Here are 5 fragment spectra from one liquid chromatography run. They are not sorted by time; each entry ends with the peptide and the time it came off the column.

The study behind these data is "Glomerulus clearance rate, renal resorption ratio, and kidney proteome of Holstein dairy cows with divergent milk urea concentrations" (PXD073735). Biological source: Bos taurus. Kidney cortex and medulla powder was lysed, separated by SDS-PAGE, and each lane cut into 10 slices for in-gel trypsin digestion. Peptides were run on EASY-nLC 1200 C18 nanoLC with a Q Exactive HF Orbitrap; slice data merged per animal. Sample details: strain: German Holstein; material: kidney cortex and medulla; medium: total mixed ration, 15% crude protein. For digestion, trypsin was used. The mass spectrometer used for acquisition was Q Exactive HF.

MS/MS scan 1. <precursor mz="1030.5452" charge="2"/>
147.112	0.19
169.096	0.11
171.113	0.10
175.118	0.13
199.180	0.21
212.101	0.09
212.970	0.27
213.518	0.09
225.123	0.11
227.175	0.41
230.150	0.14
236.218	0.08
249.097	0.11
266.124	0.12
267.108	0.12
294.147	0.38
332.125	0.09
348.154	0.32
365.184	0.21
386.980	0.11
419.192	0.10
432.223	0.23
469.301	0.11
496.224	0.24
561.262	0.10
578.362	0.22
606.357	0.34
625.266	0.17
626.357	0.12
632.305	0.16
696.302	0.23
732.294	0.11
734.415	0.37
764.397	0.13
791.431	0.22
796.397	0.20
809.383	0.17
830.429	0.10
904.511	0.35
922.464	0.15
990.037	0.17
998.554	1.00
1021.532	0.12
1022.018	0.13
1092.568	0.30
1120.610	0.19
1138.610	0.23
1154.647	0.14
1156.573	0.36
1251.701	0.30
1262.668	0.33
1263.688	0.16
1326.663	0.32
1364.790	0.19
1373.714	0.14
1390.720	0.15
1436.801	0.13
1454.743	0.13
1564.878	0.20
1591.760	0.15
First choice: LLIEHQGISFLLAEMAM[Oxidation]K, high
Peak labels: y1 147.112 | y2 294.147 | y3 365.184 | y4 496.224 | y5 625.266 | y6 696.302 | y7 809.383 | y8 922.464 | y10 1156.573 | y12 1326.663 | y13 1454.743 | y14^2 796.397 | b2 227.175 | b4 469.301 | b5 606.357 | b6 734.415 | b7 791.431 | b8 904.511 | b10 1138.610 | b11 1251.701 | b11^2 626.357 | b12 1364.790 | b14 1564.878 | y2-CH4SO 230.150 | y3-NH3 348.154 | y4-CH4SO 432.223 | y6-CH4SO 632.305 | y10-CH4SO 1092.568 | y12-CH4SO 1262.668 | y14-CH4SO^2 764.397 | b10-H2O 1120.610 | a2 199.180 | a5 578.362 | p-H2O^2 1021.532 | p-NH3^2 1022.018 | internal-GI 171.113 | internal-EH-H2O 249.097 | internal-HQ 266.124 | internal-EH 267.108 | internal-AEM 332.125
Recorded at 85.8 min

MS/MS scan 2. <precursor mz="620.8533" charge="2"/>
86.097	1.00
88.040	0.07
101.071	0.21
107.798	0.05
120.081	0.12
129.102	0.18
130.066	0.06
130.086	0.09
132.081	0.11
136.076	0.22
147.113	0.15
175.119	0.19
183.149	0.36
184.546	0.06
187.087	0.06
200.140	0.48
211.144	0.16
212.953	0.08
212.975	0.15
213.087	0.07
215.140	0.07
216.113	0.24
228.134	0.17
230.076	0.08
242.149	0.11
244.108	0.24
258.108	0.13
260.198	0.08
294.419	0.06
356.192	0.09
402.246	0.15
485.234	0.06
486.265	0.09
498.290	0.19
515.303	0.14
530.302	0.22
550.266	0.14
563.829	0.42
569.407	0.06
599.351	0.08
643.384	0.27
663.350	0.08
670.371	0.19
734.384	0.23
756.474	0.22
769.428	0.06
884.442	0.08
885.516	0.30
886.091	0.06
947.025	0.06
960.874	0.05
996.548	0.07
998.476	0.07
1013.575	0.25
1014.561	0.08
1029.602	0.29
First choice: NLQEILQGAVR, high
Peak labels: y1 175.119 | y4 402.246 | y5 530.302 | y6 643.384 | y7 756.474 | y8 885.516 | y9 1013.575 | y10^2 563.829 | b2 228.134 | b3 356.192 | b4 485.234 | y9-NH3 996.548 | y9-H2O^2 498.290 | a2 200.140 | internal-LQ 242.149 | internal-QE 258.108 | imm(L/I) 86.097 | imm(Q) 101.071
Recorded at 68.8 min

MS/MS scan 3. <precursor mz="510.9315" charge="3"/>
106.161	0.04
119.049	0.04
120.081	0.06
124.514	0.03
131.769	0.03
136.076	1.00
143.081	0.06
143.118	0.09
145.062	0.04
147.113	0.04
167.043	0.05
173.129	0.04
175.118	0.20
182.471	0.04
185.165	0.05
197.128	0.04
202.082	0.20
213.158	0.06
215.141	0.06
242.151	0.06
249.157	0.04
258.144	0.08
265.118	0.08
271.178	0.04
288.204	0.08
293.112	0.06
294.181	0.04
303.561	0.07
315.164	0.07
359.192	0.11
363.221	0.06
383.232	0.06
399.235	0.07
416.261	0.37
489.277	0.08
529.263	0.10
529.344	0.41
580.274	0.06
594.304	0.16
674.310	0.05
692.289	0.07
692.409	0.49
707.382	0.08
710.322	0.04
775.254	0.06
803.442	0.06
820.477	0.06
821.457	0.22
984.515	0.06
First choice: SGITSTYEYLQLR, high
Peak labels: y1 175.118 | y2 288.204 | y3 416.261 | y4 529.344 | y5 692.409 | y6 821.457 | y7 984.515 | b2 145.062 | b3 258.144 | b4 359.192 | y2-NH3 271.178 | y3-NH3 399.235 | y6-H2O 803.442 | b6-H2O 529.263 | internal-IT-H2O 197.128 | internal-IT 215.141 | internal-LQ 242.151 | internal-TY 265.118 | internal-YE 293.112 | imm(Y) 136.076
Recorded at 64.6 min

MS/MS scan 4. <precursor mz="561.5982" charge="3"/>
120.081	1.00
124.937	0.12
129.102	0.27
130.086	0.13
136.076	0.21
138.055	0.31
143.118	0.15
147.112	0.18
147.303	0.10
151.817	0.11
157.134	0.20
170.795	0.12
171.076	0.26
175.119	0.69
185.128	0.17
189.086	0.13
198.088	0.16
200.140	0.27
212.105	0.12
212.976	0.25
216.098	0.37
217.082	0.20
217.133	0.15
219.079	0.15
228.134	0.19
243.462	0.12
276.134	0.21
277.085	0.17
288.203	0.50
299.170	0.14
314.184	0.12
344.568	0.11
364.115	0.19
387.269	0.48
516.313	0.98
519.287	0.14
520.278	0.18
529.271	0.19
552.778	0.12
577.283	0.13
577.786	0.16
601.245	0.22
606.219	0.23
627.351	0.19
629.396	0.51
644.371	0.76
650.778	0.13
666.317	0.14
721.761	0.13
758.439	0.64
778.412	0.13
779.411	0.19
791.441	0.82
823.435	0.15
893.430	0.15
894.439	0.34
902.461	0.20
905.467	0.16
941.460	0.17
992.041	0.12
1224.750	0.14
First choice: AM[Oxidation]SQDGASQFQEVIR, high
Peak labels: y1 175.119 | y2 288.203 | y3 387.269 | y4 516.313 | y5 644.371 | y6 791.441 | b2 219.079 | b6 606.219 | y5-NH3 627.351 | internal-GAS-H2O 198.088 | internal-GAS 216.098 | imm(F) 120.081
Recorded at 46.7 min

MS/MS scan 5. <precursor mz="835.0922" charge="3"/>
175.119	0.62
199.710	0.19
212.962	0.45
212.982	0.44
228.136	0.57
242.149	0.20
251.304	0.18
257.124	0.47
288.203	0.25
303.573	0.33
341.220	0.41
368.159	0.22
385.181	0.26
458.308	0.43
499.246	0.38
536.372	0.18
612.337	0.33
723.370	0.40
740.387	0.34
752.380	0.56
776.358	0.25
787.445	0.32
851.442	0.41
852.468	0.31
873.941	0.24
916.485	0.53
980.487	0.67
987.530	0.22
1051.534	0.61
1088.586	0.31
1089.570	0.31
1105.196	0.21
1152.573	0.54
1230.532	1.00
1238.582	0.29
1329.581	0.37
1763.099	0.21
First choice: AGQELLQQQQGGITAEVM[Oxidation]M[Oxidation]GILR, high
Peak labels: y1 175.119 | y2 288.203 | y4 458.308 | y6 752.380 | y7 851.442 | y8 980.487 | y9 1051.534 | y10 1152.573 | b3 257.124 | b5 499.246 | b6 612.337 | b7 740.387 | y7-CH4SO 787.445 | y9-CH4SO 987.530 | y16-NH3^2 873.941 | b4-H2O 368.159 | b7-NH3 723.370 | internal-GGI 228.136 | internal-LQ 242.149 | internal-QQQ 385.181
Recorded at 71.4 min